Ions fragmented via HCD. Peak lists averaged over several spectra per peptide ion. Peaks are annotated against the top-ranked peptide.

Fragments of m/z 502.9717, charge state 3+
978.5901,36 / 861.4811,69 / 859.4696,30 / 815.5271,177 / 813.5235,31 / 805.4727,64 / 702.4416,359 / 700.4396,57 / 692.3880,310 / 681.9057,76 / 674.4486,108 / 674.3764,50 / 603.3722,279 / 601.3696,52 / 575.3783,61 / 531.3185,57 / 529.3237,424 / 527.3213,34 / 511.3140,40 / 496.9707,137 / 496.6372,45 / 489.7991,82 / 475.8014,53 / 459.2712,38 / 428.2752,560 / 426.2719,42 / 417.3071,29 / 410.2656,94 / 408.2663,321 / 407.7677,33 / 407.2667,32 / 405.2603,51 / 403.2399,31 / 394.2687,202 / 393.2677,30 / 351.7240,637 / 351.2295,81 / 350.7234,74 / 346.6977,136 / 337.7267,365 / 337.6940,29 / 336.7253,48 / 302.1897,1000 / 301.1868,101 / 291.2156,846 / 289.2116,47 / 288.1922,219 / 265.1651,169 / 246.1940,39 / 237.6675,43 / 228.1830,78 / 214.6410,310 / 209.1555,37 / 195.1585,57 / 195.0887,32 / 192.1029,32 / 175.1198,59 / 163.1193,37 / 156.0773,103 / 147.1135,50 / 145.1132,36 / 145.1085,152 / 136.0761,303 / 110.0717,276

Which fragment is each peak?
ion	m/z
y1	291.2156
y2	428.2752
y2++	214.6410
y3	529.3237
y3++	265.1651
y4	692.3880
y4++	346.6977
y5	805.4727
y5++	403.2399
b1	417.3071
b1++	209.1555
b2++	237.6675
b3	603.3722
b3++	302.1897
b4	702.4416
b4++	351.7240
b5	815.5271
b5++	408.2663
b6	978.5901
b6++	489.7991
y2-H2O	410.2656
y3-H2O	511.3140
y4-H2O	674.3764
y4-H2O++	337.6940
b7-H2O++	531.3185
a3	575.3783
a4	674.4486
parent-H2O+++	496.9707
Imm-H	110.0717
Imm-Y	136.0761
whole tag	145.1085

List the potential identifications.
[iTRAQ4plex]-K[iTRAQ4plex]GEVIYTHK[iTRAQ4plex]
P(correct): 0.99

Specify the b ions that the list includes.
b1, b2, b3, b4, b5 and b6.

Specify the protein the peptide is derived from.
Glideosome-associated protein 50 (GAP50, Q8I2X3), residues 318 to 326.

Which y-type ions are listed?
y1, y2, y3, y4 and y5.

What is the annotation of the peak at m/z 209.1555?
The peak at m/z 209.1555 comes from b1++, that is, the first residue (K), charge 2+.